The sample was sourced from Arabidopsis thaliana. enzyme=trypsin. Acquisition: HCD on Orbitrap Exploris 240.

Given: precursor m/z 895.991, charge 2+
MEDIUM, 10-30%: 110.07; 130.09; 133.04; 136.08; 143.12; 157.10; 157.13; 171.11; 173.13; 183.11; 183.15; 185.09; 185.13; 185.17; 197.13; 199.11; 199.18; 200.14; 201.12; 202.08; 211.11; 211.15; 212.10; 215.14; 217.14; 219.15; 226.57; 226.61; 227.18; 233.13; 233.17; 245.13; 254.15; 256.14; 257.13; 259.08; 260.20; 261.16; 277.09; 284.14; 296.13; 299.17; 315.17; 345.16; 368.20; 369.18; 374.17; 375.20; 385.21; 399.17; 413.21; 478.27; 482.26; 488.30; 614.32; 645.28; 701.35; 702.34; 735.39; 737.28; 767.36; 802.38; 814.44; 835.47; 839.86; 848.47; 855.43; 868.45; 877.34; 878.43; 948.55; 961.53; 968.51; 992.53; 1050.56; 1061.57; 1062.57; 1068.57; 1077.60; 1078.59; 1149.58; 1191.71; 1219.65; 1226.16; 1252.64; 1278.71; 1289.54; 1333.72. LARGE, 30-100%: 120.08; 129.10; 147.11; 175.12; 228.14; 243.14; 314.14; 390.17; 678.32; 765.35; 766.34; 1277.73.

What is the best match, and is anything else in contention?
LNASQSLELSFIIAER, very strong, 99%

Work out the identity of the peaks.
175.12  y1+
375.20  y3+
835.47  y7+
948.55  y8+
1077.60  y9+
1277.73  y11+
228.14  b2+
299.17  b3+
211.11  b2-NH3+
368.20  b4-H2O+
369.18  b4-NH3+
200.14  a2+
120.08  F immonium

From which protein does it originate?
Phospho-2-dehydro-3-deoxyheptonate aldolase (At1g22410, Q9SK84), residues 498 to 513; the same sequence is also encoded elsewhere (other genes: 2).

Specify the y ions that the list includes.
y1, y3, y7, y8, y9 and y11.